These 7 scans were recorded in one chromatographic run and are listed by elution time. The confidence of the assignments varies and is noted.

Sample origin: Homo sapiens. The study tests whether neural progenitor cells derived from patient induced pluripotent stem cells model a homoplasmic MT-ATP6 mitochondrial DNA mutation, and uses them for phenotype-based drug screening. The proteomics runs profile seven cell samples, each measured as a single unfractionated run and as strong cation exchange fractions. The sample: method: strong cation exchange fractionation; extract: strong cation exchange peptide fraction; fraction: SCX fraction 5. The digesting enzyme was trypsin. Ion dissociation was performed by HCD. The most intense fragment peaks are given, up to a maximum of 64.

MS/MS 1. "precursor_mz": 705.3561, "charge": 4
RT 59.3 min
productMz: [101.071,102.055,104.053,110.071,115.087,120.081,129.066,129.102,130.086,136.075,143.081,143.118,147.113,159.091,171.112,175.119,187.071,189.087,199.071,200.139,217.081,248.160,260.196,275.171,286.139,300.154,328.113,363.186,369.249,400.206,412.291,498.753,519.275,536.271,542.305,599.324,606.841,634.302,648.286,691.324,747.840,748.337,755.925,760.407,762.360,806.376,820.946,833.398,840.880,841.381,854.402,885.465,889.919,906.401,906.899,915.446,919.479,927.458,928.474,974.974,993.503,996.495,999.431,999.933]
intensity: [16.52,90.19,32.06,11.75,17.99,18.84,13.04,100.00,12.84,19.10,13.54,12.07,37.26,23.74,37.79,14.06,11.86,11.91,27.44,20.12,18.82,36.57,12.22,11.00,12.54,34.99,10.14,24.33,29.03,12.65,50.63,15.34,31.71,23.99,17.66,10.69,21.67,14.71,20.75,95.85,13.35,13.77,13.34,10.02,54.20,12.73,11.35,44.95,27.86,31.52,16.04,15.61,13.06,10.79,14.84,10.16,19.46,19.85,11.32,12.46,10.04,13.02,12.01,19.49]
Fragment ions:
- 129.102: y1-H2O
- 691.324: y7
- 102.055: imm. E
- 762.360: y8
- 412.291: b4
- 833.398: y9
- 147.113: y1
- 248.160: y2
- 519.275: y5
- 363.186: y3
- 200.139: b2
- 919.479: b17-H2O++
- 101.071: imm. Q
- 634.302: y6
- 755.925: b14++
- 130.086: y1-NH3
- 928.474: b17++
Candidates:
#1 AKLVPSQEETKLSVEESEAAGDGVDTK selected as M+1, probability 90%
Cleavages seen: 12 of 26
Protein: Nuclear autoantigenic sperm protein (NASP, P49321)
Protein positions: 416-442
Organism: Homo sapiens

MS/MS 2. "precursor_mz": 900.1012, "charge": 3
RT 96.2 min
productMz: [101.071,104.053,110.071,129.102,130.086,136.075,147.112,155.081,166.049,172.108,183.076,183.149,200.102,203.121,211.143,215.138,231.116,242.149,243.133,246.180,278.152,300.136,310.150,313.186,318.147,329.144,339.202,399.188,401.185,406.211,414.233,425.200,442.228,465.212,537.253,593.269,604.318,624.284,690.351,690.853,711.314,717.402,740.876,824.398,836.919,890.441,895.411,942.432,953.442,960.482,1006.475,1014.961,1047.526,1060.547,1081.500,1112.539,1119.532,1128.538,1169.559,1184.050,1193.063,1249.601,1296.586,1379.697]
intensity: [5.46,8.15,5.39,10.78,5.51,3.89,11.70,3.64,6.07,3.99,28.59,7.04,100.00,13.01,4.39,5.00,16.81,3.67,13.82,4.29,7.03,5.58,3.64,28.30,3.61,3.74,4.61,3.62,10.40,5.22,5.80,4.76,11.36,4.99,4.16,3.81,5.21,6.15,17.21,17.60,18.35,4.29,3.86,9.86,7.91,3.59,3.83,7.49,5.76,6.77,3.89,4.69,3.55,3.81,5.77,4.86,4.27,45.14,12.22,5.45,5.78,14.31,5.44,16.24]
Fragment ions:
- 200.102: b2
- 1128.538: y19++
- 183.076: b2-NH3
- 313.186: b3
- 711.314: y6
- 1249.601: y21++
- 243.133: internal LE
- 147.112: y1
- 442.228: b4
- 129.102: y1-H2O
- 824.398: y7
- 104.053: imm. M
- 183.149: internal PL-CO
- 278.152: y2
- 624.284: y5
- 414.233: a4
- 1193.063: y20++
- 1081.500: y9
- 953.442: y8
- 130.086: y1-NH3
- 101.071: imm. Q
- 1184.050: y20-H2O++
- 1296.586: y11
- 110.071: imm. H
- 406.211: y3
- 604.318: internal PLQQH
- 215.138: internal LE-CO
- 425.200: b4-NH3
- 1014.961: y17-NH3++
- 339.202: internal PLQ
- 211.143: internal PL
- 717.402: internal PLQQHL
- 1119.532: y19-H2O++
- 537.253: y4
- 172.108: a2
- 895.411: y15++
- 242.149: internal QL
Candidates:
#1 AQLEPLQQHLQDSQQEISSMQMK selected as M+1, probability 90%
Cleavages seen: 14 of 22
Protein: Epidermal growth factor receptor substrate 15 (EPS15, P42566)
Protein positions: 473-495
Organism: Homo sapiens

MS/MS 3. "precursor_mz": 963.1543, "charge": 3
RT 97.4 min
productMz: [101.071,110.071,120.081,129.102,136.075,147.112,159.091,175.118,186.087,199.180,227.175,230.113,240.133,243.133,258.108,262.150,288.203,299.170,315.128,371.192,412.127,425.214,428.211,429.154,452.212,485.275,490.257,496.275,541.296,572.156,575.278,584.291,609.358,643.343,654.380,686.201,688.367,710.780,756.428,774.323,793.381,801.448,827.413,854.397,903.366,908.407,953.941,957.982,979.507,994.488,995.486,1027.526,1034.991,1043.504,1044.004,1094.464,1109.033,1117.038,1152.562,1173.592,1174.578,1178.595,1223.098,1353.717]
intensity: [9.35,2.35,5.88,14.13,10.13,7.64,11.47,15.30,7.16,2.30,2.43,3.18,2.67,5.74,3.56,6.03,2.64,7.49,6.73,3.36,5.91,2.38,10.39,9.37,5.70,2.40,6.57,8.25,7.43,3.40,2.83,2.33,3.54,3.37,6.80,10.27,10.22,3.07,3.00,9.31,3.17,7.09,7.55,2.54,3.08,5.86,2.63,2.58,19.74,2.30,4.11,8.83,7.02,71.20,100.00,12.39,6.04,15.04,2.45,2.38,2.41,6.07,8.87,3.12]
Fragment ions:
- 1044.004: y20++ isotope
- 1043.504: y20++
- 979.507: y9
- 175.118: y1
- 1117.038: y21++
- 428.211: b4
- 101.071: imm. Q
- 299.170: b3
- 541.296: b5
- 801.448: b7
- 1034.991: y20-NH3++
- 654.380: b6
- 315.128: internal GQE
- 490.257: y9++
- 1178.595: y12
- 120.081: imm. F
- 452.212: internal PPQE
- 371.192: internal QEL
- 288.203: y2
- 110.071: imm. H
Candidates:
#1 IGQELLFPPQENVQDAGAPGGHTQNLR selected as M+1, probability 90%
Cleavages seen: 9 of 26
Protein: Protein PRRC2B (PRRC2B, Q5JSZ5)
Protein positions: 825-851
Organism: Homo sapiens

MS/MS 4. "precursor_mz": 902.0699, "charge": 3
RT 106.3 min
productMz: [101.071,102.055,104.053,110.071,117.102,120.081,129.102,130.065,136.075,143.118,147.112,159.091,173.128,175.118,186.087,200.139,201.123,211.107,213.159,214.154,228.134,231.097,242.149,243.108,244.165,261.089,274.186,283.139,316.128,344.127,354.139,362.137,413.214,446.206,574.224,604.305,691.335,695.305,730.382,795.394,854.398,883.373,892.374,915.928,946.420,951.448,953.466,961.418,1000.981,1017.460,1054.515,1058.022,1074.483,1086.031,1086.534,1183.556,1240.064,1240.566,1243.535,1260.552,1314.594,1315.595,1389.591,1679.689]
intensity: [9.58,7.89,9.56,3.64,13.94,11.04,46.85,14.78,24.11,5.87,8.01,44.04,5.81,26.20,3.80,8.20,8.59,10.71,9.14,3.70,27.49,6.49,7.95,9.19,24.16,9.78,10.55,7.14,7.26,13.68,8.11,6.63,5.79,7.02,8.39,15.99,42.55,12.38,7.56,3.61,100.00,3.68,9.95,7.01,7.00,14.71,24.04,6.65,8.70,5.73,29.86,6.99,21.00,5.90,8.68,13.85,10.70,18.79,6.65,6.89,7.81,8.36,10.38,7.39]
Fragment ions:
- 854.398: y7
- 159.091: imm. W
- 691.335: y6
- 1054.515: y9
- 175.118: y1
- 136.075: imm. Y
- 953.466: y8
- 1074.483: b10
- 604.305: y5
- 1183.556: y10
- 344.127: internal MET-H2O
- 695.305: b12++
- 120.081: imm. F
- 274.186: y2
- 1389.591: b12
- 261.089: internal EM
- 101.071: imm. Q
- 104.053: imm. M
- 201.123: internal TV
- 1315.595: y11 isotope
- 200.139: b2
- 102.055: imm. E
- 1314.594: y11
- 316.128: internal WE
- 283.139: internal APN
- 946.420: b9
- 1260.552: b11
- 1243.535: b11-NH3
- 362.137: internal MET
- 231.097: internal ET
- 173.128: internal TV-CO
- 186.087: internal NA
Candidates:
#1 KAPNASDFDQWEMETVYSNSEVR selected as M+1, probability 90%
Cleavages seen: 13 of 22
Protein: Centriolar coiled-coil protein of 110 kDa (CCP110, O43303)
Protein positions: 93-115
Organism: Homo sapiens

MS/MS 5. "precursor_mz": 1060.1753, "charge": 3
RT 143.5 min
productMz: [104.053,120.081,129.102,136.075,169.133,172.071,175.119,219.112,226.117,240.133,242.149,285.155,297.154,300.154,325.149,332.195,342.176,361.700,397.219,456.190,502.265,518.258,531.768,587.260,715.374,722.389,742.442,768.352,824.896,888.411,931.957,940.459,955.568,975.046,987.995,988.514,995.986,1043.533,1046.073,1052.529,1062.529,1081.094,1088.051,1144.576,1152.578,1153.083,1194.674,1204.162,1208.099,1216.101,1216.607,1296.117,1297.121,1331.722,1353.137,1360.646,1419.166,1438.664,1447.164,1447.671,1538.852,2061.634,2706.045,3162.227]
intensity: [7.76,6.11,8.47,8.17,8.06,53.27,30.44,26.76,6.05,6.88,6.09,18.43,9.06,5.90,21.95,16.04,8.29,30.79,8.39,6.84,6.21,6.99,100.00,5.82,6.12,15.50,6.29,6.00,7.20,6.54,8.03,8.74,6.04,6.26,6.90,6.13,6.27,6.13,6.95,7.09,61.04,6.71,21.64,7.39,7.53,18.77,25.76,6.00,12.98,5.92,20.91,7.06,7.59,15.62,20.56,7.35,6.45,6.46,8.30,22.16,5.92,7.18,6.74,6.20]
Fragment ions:
- 531.768: y9++
- 1062.529: y9
- 172.071: b2
- 361.700: y5++
- 175.119: y1
- 1447.671: y25++ isotope
- 325.149: b4-NH3
- 1088.051: y19++
- 1216.607: y21++ isotope
- 1353.137: y23++
- 285.155: b3
- 722.389: y5
- 1447.164: y25++
- 342.176: b4
- 136.075: imm. Y
- 931.957: y16++
- 104.053: imm. M
- 824.896: y14++
- 1052.529: y18++
- 1296.117: y22++
- 456.190: b5-NH3
- 1438.664: y25-NH3++
- 995.986: y17++
- 1043.533: y18-H2O++
- 242.149: internal LQ
- 226.117: internal PGA
- 768.352: y13++
- 1216.101: y21++
- 587.260: b6
Candidates:
#1 GNLGMNC(+57.02)QQALQTLIQETDPGADYRIDR selected as M+1, probability 90%
Cleavages seen: 15 of 27
Protein: Golgi apparatus protein 1 (GLG1, Q92896)
Protein positions: 474-501
Organism: Homo sapiens

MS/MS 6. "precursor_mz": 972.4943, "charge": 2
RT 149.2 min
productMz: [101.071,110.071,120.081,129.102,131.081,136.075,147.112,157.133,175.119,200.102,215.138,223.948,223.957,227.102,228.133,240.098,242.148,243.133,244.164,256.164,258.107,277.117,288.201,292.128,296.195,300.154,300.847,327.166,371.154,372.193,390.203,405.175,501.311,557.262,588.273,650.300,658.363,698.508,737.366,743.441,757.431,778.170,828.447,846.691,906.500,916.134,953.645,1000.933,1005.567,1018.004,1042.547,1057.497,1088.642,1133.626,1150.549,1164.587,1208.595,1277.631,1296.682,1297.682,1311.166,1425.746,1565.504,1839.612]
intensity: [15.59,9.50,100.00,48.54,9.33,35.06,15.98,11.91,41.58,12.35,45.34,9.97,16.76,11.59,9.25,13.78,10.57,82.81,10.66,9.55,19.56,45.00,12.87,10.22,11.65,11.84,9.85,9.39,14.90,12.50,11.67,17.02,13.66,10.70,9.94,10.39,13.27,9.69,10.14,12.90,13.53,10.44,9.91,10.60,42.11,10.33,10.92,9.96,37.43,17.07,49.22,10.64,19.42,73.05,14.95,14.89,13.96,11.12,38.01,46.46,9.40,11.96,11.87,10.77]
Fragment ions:
- 120.081: imm. F
- 243.133: b2
- 1133.626: y10
- 1297.682: y11 isotope
- 215.138: a2
- 277.117: internal FE
- 906.500: y7
- 175.119: y1
- 1296.682: y11
- 1005.567: y8
- 136.075: imm. Y
- 501.311: y4
- 743.441: y6
- 288.201: y2
- 372.193: b3-H2O
- 1425.746: y12
- 390.203: b3
- 292.128: internal YGA
- 228.133: internal IN
Candidates:
#1 ELFEQ(+0.98)YGAVYEINVLR, probability 65%
#2 ELFEQYGAVYEINVLR selected as M+1, probability 35%
Either deamidation, or the instrument picked a heavier isotope.
Protein: CUGBP Elav-like family member 1 (CELF1, Q92879)
Protein positions: 34-49
Organism: Homo sapiens

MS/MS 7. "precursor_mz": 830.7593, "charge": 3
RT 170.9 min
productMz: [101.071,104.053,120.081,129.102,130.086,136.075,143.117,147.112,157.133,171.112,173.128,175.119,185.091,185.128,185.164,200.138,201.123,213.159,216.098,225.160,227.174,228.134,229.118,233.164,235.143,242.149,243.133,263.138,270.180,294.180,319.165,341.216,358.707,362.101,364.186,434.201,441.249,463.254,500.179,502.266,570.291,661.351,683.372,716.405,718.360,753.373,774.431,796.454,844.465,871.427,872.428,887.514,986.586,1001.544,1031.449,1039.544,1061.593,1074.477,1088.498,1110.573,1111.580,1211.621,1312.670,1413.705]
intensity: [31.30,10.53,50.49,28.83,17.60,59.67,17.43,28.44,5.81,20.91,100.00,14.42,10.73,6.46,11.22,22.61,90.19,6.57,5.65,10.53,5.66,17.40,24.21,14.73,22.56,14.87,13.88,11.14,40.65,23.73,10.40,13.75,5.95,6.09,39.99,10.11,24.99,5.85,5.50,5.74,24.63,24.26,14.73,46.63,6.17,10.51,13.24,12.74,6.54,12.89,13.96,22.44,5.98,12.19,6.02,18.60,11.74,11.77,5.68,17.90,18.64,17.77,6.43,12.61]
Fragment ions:
- 173.128: a2
- 201.123: b2
- 136.075: imm. Y
- 120.081: imm. F
- 364.186: b3
- 101.071: imm. Q
- 129.102: y1-H2O
- 147.112: y1
- 441.249: y3
- 570.291: y4
- 294.180: y2
- 200.138: internal NL-CO
- 235.143: internal VY-CO
- 1111.580: y9 isotope
- 1039.544: y8
- 1110.573: y9
- 1211.621: y10
- 130.086: y1-NH3
- 228.134: internal NL
- 242.149: internal QL
- 683.372: y5
- 243.133: internal LE
- 796.454: y6
- 1413.705: y12
- 263.138: internal VY
- 434.201: internal YVGN
- 1312.670: y11
- 463.254: b4
- 502.266: b5-H2O
- 227.174: internal LL
- 216.098: internal SQ
Candidates:
#1 TVYVGNLNSQTTTADQLLEFFK selected as M+1, probability 90%
Cleavages seen: 14 of 21
Protein: Splicing regulatory glutamine/lysine-rich protein 1 (SREK1, Q8WXA9)
Protein positions: 67-88
Organism: Homo sapiens